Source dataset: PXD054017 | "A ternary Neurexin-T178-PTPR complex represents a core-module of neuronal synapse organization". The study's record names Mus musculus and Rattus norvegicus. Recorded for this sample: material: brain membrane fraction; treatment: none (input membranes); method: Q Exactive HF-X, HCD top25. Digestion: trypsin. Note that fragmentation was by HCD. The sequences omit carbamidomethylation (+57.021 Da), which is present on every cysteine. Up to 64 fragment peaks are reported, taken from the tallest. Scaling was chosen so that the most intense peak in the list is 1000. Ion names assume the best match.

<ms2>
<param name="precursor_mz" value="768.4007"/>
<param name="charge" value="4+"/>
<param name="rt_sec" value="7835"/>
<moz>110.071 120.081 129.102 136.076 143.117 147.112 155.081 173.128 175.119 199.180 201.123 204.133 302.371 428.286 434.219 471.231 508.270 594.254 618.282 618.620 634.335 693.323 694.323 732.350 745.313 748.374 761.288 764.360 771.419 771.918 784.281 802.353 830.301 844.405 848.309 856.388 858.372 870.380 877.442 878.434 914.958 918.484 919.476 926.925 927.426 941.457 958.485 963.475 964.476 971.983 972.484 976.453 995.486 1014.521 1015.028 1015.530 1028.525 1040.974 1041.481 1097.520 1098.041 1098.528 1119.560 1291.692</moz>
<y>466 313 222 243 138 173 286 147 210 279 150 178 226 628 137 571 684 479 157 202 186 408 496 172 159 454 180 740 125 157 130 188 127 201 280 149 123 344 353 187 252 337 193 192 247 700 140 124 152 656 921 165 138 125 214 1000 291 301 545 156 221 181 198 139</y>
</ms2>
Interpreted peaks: nothing assigned
Rank 1: unassigned